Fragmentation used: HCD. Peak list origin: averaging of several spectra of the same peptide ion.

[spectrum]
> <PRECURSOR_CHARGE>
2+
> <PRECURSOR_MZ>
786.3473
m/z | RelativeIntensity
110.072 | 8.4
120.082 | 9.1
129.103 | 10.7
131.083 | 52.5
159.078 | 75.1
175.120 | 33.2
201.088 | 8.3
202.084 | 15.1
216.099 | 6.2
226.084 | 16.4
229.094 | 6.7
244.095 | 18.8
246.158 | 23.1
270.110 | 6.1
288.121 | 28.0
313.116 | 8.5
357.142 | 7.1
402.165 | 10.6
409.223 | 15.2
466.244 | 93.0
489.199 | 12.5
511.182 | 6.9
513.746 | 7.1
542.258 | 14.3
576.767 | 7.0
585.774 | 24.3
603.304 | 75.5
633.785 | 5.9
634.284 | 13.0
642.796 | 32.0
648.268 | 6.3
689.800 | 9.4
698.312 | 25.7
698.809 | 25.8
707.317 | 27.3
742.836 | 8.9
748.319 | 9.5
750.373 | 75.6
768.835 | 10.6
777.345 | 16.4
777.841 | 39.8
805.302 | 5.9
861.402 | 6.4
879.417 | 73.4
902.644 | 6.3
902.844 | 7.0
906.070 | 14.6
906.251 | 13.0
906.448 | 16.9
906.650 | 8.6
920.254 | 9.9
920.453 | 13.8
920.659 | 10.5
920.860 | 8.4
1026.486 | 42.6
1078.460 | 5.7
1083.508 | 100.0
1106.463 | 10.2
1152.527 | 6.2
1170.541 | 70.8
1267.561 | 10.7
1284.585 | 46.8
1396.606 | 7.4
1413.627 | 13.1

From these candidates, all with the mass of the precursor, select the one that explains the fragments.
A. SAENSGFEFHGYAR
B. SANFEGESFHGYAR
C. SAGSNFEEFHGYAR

A

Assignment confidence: confident, 99%
Explained peaks: 110.072: imm. H, 120.082: imm. F, 131.083: a2, 159.078: b2, 175.120: y1, 201.088: internal AE, 202.084: internal NS, 216.099: internal EN-CO, 226.084: internal EN-H2O, 244.095: internal EN, 246.158: y2, 270.110: b3-H2O, 288.121: b3, 402.165: b4, 409.223: y3, 466.244: y4, 489.199: b5, 513.746: y8^2, 542.258: y9^2, 576.767: y10-H2O^2, 585.774: y10^2, 603.304: y5, 633.785: y11-H2O^2, 634.284: y11-NH3^2, 642.796: y11^2, 698.312: y12-H2O^2, 698.809: y12-NH3^2, 707.317: y12^2, 742.836: y13^2, 750.373: y6, 777.345: precursor-H2O^2, 777.841: precursor-NH3^2, 805.302: b8-NH3, 861.402: y7-H2O, 879.417: y7, 1026.486: y8, 1078.460: a10, 1083.508: y9, 1106.463: b10, 1152.527: y10-H2O, 1170.541: y10, 1267.561: y11-NH3, 1284.585: y11, 1396.606: y12-NH3, 1413.627: y12